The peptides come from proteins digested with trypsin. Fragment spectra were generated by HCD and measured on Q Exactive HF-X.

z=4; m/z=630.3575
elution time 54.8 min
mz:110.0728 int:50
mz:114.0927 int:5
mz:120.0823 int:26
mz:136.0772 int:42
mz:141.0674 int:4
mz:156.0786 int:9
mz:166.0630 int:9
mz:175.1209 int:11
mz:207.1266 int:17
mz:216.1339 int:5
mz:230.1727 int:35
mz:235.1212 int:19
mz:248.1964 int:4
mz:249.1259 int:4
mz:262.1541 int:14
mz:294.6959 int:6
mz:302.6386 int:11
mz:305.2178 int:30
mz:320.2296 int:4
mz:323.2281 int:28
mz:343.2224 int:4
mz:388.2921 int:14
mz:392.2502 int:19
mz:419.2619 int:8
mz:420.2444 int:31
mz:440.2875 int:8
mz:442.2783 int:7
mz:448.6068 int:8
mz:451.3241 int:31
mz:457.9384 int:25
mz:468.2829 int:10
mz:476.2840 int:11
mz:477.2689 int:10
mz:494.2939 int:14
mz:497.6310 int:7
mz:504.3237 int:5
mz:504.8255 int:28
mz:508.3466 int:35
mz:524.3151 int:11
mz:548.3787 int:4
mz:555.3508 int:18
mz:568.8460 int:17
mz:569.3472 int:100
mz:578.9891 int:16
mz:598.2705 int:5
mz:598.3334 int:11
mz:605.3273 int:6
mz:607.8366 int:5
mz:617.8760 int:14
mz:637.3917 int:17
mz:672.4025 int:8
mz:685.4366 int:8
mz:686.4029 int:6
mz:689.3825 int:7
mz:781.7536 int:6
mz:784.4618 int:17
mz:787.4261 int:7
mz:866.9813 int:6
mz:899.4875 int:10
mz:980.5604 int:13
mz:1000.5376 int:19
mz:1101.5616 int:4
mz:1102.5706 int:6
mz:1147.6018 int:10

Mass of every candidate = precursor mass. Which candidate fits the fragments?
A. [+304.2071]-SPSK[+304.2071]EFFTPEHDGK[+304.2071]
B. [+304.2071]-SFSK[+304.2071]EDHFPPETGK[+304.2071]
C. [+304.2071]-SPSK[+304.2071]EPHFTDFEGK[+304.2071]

(C)

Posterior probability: 99%
Interpreted peaks:
Imm-H: 110.0728
Imm-F: 120.0823
internal PH-CO: 207.1266
internal PH: 235.1212
internal FT: 249.1259
cleaved tag: 305.2178
b1: 392.2502
y1: 451.3241
b7+++: 457.9384
b4++: 504.8255
y2: 508.3466
b5++: 569.3472
b10+++: 578.9891
internal PHFTD: 598.2705
b6++: 617.8760
y3: 637.3917
b7++: 686.4029
y4: 784.4618
y5: 899.4875
internal PSK[+304.2071]EPH: 980.5604
y6: 1000.5376
y7: 1147.6018